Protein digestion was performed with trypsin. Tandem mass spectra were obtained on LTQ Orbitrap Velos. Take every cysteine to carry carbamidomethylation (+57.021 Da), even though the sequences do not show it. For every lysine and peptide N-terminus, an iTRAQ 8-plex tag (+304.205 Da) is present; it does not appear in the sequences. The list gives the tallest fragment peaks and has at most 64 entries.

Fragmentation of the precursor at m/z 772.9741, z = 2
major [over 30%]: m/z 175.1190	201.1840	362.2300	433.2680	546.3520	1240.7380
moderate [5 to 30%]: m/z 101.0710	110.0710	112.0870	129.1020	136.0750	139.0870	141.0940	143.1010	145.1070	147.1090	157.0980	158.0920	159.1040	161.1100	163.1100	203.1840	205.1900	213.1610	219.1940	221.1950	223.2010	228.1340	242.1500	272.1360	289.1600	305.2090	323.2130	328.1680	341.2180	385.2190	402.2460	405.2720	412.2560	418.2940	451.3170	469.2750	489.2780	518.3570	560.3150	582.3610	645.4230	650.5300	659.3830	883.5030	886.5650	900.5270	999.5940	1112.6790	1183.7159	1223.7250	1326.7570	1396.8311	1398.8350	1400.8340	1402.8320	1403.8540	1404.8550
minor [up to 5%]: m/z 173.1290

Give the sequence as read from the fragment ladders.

Precursor m/z 772.9741 at 2+ works out to 1543.934 Da neutral mass.

The y ladder begins at 19.018 (water plus a proton) and is read from the C-terminus:
y1 175.1190: +156.1012 = R
y2 289.1600: +114.0410 = N
y3 402.2460: +113.0860 = L/I
y4 489.2780: +87.0320 = S
y5 560.3150: +71.0370 = A
y6 659.3830: +99.0680 = V
y8 900.5270: +241.1440 = possibly L/I + Q
y9 999.5940: +99.0670 = V
y10 1112.6790: +113.0850 = L/I
y11 1183.7159: +71.0369 = A
Last y ion to whole peptide (MH+): 361.23 = G with the terminal +304.21

Take a proton (1.007) as the start and read the b series from the N-terminus:
b1 362.2300: +361.2227 = G with the terminal +304.21
b2 433.2680: +71.0380 = A
b3 546.3520: +113.0840 = L/I
b4 645.4230: +99.0710 = V
b6 886.5650: +241.1420 = possibly L/I + Q

Combined: GALV<gap 241.1420>VASLNR. These steps give only the mass of each gap. Any L could be I.

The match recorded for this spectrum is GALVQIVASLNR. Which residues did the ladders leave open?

QI accounts for the 241.1420 gap (calc. 241.143).
Peptide mass: 1543.935 Da (calculated).

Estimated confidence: confident
Ion assignments: y1 at 175.1190; y2 at 289.1600; y3 at 402.2460; y4 at 489.2780; y5 at 560.3150; y6 at 659.3830; y8 at 900.5270; y9 at 999.5940; y10 at 1112.6790; y11 at 1183.7159; b1 at 362.2300; b2 at 433.2680; b3 at 546.3520; b4 at 645.4230; b6 at 886.5650; y1-17 at 158.0920; y2-17 at 272.1360; y3-17 at 385.2190; y8-17 at 883.5030; a2 at 405.2720; a3 at 518.3570; int(LV) at 213.1610; int(VQ) at 228.1340; int(QI) at 242.1500; int(LVQ) at 341.2180; int(ALVQ) at 412.2560; imm(Q) at 101.0710; imm(R-17) at 112.0870